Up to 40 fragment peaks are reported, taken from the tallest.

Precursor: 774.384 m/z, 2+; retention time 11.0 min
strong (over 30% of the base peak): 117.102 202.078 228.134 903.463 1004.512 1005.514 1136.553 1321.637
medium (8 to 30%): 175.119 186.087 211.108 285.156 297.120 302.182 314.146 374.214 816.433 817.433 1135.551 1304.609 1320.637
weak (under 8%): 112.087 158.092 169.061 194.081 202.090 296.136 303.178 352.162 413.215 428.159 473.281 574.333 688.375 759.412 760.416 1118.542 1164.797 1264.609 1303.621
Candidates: {"VQGQMTSGANTVAQR": "firm"}
Modifications: none
Elemental formula: C61H106N22O23S
Share of listed intensity explained: 40%
Bonds covered: 13 of 14
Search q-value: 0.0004
Residues whose order the peaks leave open: V1-Q2
Interpreted peaks:
| m/z | ion |
|---|---|
| 112.09 | immonium R-NH3 |
| 158.09 | y1-NH3 |
| 175.12 | y1 |
| 211.11 | b2-NH3 |
| 228.13 | b2 |
| 285.16 | b3 |
| 303.18 | y2 |
| 314.15 | int QGQ |
| 374.21 | y3 |
| 413.22 | b4 |
| 473.28 | y4 |
| 574.33 | y5 |
| 688.38 | y6 |
| 759.41 | y7 |
| 816.43 | y8 |
| 903.46 | y9 |
| 1004.51 | y10 |
| 1135.55 | y11 |
| 1320.64 | y13 |

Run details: Derived from Chryseobacterium sp. P567. Recorded for this sample: strain: WX1; material: cells; time: 24 h; medium: doxycycline degradation medium. Digest: trypsin. MS/MS on Orbitrap Exploris 480, fragmentation by HCD.